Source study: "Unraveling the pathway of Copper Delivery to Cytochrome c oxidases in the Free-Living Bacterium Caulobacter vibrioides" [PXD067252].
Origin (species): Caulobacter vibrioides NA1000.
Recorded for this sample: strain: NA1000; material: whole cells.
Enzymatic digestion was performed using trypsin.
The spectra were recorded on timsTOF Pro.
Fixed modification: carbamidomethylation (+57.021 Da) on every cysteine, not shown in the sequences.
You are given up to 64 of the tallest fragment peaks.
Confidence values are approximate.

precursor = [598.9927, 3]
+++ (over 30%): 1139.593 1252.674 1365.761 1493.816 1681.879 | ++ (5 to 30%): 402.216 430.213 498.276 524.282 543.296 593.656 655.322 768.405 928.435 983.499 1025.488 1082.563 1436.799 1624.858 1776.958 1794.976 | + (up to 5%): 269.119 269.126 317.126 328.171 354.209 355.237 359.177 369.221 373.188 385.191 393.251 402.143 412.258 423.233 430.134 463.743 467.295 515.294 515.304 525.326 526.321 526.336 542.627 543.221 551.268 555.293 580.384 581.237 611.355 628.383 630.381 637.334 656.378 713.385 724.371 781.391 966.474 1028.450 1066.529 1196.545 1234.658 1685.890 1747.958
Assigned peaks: 369.22 [y3 +PPR], 525.33 [y4 +R], 463.74 [y8(2+)], 983.50 [y9 +G], 1082.56 [y10 +V], 1139.59 [y11 +G], 1252.67 [y12 +L], 1365.76 [y13 +L], 1436.80 [y14 +A], 1493.82 [y15 +G], 1624.86 [y16 +M], 1681.88 [y17 +G], 359.18 [b4], 430.21 [b5 +A], 543.30 [b6 +L], 656.38 [b7 +L], 637.33 [y5-17], 724.37 [y6-17], 781.39 [y7-17], 966.47 [y9-17], 1234.66 [y12-18], 402.22 [a5], 515.30 [a6], 628.38 [a7], 317.13 [internal GMGA], 373.19 [internal MGAL]
Candidate: LGMGALLGVGQGSERPPR (0.99)
Mods: none | Error: -0.4 ppm | Backbone bonds with an ion: 12 of 17 | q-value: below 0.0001 | Protein: Probable cytosol aminopeptidase (pepA, A0A0H3C759) | Neutral mass: 1793.956 Da | Order not fixed by the main ion series: Q11-E14, P16-R18